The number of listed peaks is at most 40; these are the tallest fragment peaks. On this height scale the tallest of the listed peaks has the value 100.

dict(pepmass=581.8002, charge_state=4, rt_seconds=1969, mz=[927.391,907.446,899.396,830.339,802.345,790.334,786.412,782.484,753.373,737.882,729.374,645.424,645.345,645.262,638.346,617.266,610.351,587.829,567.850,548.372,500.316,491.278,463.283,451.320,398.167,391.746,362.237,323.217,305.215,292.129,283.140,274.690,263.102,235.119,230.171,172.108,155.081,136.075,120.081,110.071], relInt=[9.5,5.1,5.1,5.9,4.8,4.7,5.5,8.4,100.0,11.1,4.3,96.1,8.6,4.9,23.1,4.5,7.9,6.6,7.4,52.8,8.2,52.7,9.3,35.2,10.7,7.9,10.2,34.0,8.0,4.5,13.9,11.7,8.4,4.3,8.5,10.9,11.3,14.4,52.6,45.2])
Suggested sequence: (+304.21)-GEFDPGQDTYQHPPK(+304.21)
Chance of being right: 99%
PTMs: a TMTpro tag on the N-terminus and a TMTpro tag on K15; Formula: C92[13C]14H156N22[15N]4O32; Calculated monoisotopic mass: 2323.1730 Da; Precursor error: -0.6 ppm; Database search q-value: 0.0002; Protein match: Aconitate hydratase, mitochondrial (ACO2, Q99798); Species: Homo sapiens; Precursor neutral mass: 2323.172 Da; Stretches of unproven order: T9-Q11
Assigned peaks:
ion	m/z
b4	753.373
y3	645.424
y2	548.372
b2	491.278
Imm-F	120.081
Imm-H	110.071
y1	451.320
y3²⁺	323.217
b3	638.346
Imm-Y	136.075
internal PGQ	283.140
y2²⁺	274.690
internal PG	155.081
y10²⁺	737.882
internal DPGQ	398.167
b1	362.237
a2	463.283
y8²⁺	645.345
y4	782.484
internal FD	263.102
whole tag	305.215
y4²⁺	391.746
a3	610.351
y7²⁺	587.829
y11²⁺	786.412
b6	907.446
internal YQ	292.129
internal HP	235.119
y10-NH3²⁺	729.374

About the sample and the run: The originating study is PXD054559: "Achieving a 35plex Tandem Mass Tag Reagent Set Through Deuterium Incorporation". The sample was taken from Homo sapiens. Recorded for this sample: material: cells. The digesting enzyme was trypsin. Fragmentation | HCD.